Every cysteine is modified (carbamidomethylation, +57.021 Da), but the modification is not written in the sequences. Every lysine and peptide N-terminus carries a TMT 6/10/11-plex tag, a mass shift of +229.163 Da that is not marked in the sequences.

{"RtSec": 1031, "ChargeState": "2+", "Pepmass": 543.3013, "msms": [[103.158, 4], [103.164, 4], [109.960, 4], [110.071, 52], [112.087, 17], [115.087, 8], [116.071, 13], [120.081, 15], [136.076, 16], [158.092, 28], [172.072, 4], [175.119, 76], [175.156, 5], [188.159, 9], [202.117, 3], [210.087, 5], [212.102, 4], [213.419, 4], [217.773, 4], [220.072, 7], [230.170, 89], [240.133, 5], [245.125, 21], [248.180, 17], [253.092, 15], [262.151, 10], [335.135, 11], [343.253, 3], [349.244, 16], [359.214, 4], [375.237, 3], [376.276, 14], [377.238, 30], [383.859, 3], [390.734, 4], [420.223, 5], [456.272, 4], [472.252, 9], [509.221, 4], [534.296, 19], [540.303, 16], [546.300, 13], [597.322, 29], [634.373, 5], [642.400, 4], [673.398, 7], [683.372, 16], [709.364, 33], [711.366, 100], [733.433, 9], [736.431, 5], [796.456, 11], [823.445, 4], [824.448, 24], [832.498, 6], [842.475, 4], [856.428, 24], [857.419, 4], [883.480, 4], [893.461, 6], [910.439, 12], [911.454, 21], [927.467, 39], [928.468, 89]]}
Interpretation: FYGNISR, probability 99%
Mods: only the fixed ones; Elemental formula: C47[13C]4H77N12[15N]O13; Precursor mass error: +1.1 ppm; Cleavages seen: 6 of 6; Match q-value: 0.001; Precursor neutral mass: 1084.588 Da; Residues the ladder does not order: none
Ion assignments:
- 112.087: immonium R-NH3
- 120.081: immonium F
- 136.076: immonium Y
- 158.092: y1-NH3
- 172.072: GN internal
- 175.119: y1
- 230.170: cleaved tag
- 245.125: y2-NH3
- 262.151: y2
- 335.135: YGN internal
- 349.244: a1
- 375.237: y3
- 377.238: b1
- 472.252: y4-NH3
- 534.296: precursor-H2O++
- 540.303: b2
- 546.300: y5
- 597.322: b3
- 683.372: a4
- 709.364: y6
- 711.366: b4
- 796.456: a5
- 824.448: b5

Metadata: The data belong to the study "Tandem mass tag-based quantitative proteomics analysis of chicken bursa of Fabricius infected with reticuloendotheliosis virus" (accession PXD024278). The origin of the sample is Gallus gallus. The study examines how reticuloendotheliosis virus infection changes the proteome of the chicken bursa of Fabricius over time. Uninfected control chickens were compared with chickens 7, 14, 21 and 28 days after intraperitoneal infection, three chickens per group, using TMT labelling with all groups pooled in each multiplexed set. Experimental condition: strain: specific-pathogen-free chicken; material: bursa of Fabricius; fraction: 8. Enzyme: trypsin. Setup: Q Exactive Plus, HCD.